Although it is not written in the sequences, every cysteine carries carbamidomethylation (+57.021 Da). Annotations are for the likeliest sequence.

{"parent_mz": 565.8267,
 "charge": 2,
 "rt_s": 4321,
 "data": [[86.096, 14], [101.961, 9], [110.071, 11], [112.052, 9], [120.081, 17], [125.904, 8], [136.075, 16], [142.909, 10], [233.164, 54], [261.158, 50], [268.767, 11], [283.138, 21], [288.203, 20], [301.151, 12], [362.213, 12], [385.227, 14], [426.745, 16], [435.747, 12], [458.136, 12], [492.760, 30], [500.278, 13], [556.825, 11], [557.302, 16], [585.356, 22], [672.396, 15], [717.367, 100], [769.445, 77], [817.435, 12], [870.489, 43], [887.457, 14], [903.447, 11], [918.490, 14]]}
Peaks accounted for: {"y5": 585.356, "y6": 672.396, "y7": 769.445, "y7 2+": 385.227, "y8": 870.489, "y8 2+": 435.747, "b2": 261.158, "b3": 362.213, "y8-H2O 2+": 426.745, "y9-H2O 2+": 500.278, "a2": 233.164, "precursor-H2O 2+": 556.825, "L/I immonium": 86.096, "F immonium": 120.081}
Match: LFTPSPEIVK [strong]
Mods: none; Chemical formula: C54H87N11O15; Theoretical neutral mass: 1129.6383 Da; Mass error: +0.5 ppm; Matched intensity: 52%; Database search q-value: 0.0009; Protein's organism: Homo sapiens; Order not shown by the fragments: L1-F2, P6-K10

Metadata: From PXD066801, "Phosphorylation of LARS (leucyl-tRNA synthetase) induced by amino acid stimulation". Source species: Homo sapiens. Sample conditions: strain: HEK293T; material: cells; genotype: overexpression of FLAG-tagged LARS; extract: anti-FLAG affinity purification, in-gel digest of LARS band. Proteolytic enzyme: trypsin. Spectra from Orbitrap Eclipse.